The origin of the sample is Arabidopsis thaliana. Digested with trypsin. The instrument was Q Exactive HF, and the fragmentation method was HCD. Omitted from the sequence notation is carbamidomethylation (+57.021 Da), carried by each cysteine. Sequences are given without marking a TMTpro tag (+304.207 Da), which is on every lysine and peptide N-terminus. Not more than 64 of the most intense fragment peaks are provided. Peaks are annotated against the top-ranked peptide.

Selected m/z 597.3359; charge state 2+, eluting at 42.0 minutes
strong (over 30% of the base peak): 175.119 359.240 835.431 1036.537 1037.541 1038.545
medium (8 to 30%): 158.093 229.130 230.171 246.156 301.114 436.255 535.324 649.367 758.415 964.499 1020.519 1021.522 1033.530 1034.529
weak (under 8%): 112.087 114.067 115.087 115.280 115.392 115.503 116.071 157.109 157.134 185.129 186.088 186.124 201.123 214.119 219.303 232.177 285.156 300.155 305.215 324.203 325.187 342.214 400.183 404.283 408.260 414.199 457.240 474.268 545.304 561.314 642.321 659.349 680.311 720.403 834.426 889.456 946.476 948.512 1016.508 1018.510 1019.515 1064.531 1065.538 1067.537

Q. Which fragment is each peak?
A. 175.119: y1 +R; 246.156: y2 +A; 359.240: y3 +L; 474.268: y4 +D; 545.304: y5 +A; 659.349: y6 +N; 758.415: y7 +V; 436.255: b1 +M; 535.324: b2 +V; 649.367: b3 +N; 720.403: b4 +A; 835.431: b5 +D; 948.512: b6 +L; 157.109: y1-H2O; 158.093: y1-NH3; 229.130: y2-NH3; 342.214: y3-NH3; 457.240: y4-NH3; 642.321: y6-NH3; 408.260: a1; 157.134: int. LA-CO; 185.129: int. LA; 186.088: int. NA; 186.124: int. VN-CO; 214.119: int. VN; 285.156: int. VNA; 300.155: int. ADL; 301.114: int. NAD; 400.183: int. VNAD; 414.199: int. NADL; 112.087: Imm-R-NH3; 305.215: cleaved tag

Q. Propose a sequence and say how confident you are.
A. MVNADLAR 99%

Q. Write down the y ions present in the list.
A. y1, y2, y3, y4, y5, y6 and y7.

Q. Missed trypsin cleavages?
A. It has none.

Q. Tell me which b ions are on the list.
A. b1, b2, b3, b4, b5 and b6.